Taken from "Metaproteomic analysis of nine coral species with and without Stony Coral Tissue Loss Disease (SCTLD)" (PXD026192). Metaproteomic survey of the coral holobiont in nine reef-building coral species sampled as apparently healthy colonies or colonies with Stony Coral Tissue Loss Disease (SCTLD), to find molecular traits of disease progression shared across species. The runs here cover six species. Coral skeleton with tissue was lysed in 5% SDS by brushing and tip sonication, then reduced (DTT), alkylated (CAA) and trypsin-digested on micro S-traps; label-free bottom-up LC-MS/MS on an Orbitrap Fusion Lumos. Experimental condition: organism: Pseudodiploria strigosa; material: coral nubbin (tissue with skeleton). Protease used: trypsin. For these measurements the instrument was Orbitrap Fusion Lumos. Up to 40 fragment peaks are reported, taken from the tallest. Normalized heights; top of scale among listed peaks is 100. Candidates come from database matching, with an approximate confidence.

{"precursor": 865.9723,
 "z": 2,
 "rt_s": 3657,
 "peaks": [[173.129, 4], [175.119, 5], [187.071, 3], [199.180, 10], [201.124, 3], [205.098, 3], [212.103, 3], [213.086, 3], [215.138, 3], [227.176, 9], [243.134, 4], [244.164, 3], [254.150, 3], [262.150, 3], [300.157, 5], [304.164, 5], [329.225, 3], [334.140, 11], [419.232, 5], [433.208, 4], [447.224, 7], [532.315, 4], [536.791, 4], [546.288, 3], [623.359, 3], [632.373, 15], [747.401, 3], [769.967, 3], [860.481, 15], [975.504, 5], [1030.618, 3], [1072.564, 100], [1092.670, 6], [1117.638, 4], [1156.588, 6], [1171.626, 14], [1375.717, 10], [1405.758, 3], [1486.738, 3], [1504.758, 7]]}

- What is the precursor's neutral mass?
  Neutral mass = 2 × (m/z − 1.00728) = 1729.930 Da.

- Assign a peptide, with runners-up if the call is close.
  ILEGFVPDIDATVVSR, probability 99%

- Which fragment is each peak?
  175.119 y1+, 262.150 y2+, 632.373 y6+, 747.401 y7+, 860.481 y8+, 975.504 y9+, 1072.564 y10+, 536.791 y10++, 1171.626 y11+, 1375.717 y13+, 1504.758 y14+, 227.176 b2+, 1486.738 y14-H2O+, 199.180 a2+, 173.129 int TV-CO, 187.071 int EG, 201.124 int TV, 205.098 int GF, 213.086 int PD, 215.138 int LE-CO, 243.134 int LE, 300.157 int LEG, 304.164 int GFV, 334.140 int EGF, 433.208 int EGFV, 447.224 int LEGF